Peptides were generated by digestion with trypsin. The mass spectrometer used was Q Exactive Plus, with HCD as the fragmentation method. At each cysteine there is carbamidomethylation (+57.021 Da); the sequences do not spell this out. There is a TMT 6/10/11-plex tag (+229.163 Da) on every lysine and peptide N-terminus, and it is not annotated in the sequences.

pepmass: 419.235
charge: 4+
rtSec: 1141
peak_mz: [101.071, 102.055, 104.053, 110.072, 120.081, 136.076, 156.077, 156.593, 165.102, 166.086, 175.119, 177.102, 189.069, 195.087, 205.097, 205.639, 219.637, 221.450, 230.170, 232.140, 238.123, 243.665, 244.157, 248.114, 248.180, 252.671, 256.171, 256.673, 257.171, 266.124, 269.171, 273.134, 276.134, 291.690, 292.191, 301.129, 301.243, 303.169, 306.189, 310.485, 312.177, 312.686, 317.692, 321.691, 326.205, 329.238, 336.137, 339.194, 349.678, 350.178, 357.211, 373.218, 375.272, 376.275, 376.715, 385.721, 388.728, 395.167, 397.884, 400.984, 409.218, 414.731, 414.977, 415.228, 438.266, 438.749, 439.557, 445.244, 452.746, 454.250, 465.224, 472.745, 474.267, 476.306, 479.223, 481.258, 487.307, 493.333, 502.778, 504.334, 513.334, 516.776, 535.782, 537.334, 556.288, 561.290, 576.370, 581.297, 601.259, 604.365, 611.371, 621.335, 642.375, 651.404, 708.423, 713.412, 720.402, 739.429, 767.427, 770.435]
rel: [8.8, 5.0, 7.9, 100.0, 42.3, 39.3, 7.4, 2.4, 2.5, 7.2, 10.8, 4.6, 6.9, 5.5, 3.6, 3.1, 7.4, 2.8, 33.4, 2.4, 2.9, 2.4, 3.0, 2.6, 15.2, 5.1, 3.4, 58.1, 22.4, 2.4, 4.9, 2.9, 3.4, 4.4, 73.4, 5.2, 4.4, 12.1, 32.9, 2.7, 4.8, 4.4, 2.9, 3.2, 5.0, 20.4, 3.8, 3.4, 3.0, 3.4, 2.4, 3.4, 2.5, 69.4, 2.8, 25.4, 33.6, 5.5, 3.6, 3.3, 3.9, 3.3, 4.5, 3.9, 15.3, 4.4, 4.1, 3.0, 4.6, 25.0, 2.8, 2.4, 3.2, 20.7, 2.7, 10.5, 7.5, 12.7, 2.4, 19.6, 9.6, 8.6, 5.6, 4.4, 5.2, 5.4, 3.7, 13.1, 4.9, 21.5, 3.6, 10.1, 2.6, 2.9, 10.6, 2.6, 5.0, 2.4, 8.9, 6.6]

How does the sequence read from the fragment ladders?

Precursor record: m/z 419.235 | charge 4+ | neutral mass 1672.911 Da.

With water plus a proton (19.018) as the starting point, the y ladder from the C-terminus reads:
y1 376.275: +357.257 = K(+229.16)
y2 513.334: +137.059 = H
y3 642.375: +129.041 = E
y4 713.412: +71.037 = A
y5 770.435: +57.023 = G
Gap between the last y ion and the whole peptide (MH+): 903.48 = an open gap

b series, N-terminal end first, starting from the mass of a proton (1.007):
b1 329.238: +328.231 = V with the terminal +229.16
b2 476.306: +147.068 = F
b3 604.365: +128.059 = Q
b4 767.427: +163.062 = Y

Between the cleavages of b 767.427 and y 770.435, by the precursor mass: 137.06 = H

VFQYHGAEHK matches; calculated mass 1672.909 Da.

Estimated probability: 0.99
Peaks accounted for: 101.071 = imm Q | 102.055 = imm E | 110.072 = imm H | 120.081 = imm F | 136.076 = imm Y | 195.087 = HG internal | 230.170 = cleaved tag | 257.171 = y2++ | 266.124 = HGA internal | 273.134 = YH-CO internal | 276.134 = FQ internal | 301.129 = YH internal | 301.243 = a1+ | 303.169 = y6+++ | 312.686 = y3-H2O++ | 321.691 = y3++ | 329.238 = b1+ | 357.211 = y4++ | 376.275 = y1+ | 376.715 = y5-H2O++ | 385.721 = y5++ | 395.167 = HGAE internal | 414.731 = precursor-H2O++++ | 414.977 = precursor-NH3++++ | 415.228 = precursor-NH3++++ 13C | 445.244 = y6-H2O++ | 452.746 = b5++ | 454.250 = y6++ | 472.745 = b6-NH3++ | 476.306 = b2+ | 481.258 = b6++ | 513.334 = y2+ | 516.776 = b7++ | 535.782 = y7++ | 576.370 = a3+ | 581.297 = b8++ | 604.365 = b3+ | 642.375 = y3+ | 713.412 = y4+ | 739.429 = a4+ | 767.427 = b4+ | 770.435 = y5+